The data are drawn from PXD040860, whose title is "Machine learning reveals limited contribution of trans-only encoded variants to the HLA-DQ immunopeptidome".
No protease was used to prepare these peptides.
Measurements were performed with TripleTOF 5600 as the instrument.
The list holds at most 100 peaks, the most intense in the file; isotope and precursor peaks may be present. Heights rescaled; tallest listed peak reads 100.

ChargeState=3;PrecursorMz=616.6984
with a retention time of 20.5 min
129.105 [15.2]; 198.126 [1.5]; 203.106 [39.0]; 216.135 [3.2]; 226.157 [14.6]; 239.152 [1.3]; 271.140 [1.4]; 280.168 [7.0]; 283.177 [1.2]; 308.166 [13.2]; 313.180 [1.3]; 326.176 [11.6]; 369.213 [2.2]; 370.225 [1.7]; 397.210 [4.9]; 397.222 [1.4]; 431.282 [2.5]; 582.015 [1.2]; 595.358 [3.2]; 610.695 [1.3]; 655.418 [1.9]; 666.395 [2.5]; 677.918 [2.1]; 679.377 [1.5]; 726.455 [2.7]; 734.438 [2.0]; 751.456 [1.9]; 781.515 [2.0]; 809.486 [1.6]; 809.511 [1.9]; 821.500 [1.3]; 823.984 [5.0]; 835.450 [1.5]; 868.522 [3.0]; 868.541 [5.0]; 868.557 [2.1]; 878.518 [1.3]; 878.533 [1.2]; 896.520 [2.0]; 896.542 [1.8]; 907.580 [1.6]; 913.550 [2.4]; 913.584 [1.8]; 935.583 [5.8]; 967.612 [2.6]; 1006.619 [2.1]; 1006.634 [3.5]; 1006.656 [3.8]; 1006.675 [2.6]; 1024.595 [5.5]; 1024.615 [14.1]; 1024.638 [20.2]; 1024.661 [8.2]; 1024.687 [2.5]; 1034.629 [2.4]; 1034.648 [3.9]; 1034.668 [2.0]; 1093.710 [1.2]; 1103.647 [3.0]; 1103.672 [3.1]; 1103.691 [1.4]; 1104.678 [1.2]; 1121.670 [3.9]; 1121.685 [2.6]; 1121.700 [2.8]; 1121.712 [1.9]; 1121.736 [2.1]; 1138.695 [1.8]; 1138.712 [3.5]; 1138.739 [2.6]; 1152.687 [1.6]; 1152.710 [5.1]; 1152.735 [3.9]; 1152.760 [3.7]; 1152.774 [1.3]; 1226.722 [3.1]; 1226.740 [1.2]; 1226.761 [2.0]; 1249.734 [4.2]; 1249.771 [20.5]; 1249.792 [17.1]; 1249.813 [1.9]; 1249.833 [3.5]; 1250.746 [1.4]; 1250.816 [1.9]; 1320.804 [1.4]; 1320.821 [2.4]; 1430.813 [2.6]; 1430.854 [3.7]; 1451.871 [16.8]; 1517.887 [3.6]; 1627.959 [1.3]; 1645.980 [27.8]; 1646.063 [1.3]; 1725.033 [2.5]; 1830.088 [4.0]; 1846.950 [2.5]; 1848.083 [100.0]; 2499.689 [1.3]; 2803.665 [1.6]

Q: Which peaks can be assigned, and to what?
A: 203.106 y2 | 1226.722 y12 | 677.918 y13 2+ | 1451.871 y14 | 326.176 b3 | 397.210 b4 | 679.377 b7 | 666.395 b13 2+ | 1430.854 b14 | 1517.887 b15 | 1645.980 b16 | 1152.687 y11-NH3 | 809.486 y16-H2O 2+ | 308.166 b3-H2O | 1627.959 b16-H2O | 1725.033 b17-H2O | 369.213 a4 | 610.695 precursor-H2O 3+ | 1848.083 precursor | 271.140 internal GVN | 283.177 internal PKG | 370.225 internal NVR | 595.358 internal PKGVNV

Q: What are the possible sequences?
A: {"(-17.03)-QTLAPKGVNVRIAVSKPS": "near certain"}

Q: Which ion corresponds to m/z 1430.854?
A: The signal at m/z 1430.854 corresponds to b14, namely the first 14 residues (QTLAPKGVNVRIAV), charge 1+.

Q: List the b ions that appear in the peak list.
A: b3, b4, b7, b13, b14, b15 and b16.

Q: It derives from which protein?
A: 5'-3' exonuclease PLD3 (PLD3, Q8IV08), residues 152 to 169.

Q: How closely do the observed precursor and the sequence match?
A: Calculated m/z: 616.6949; error: +5.7 ppm.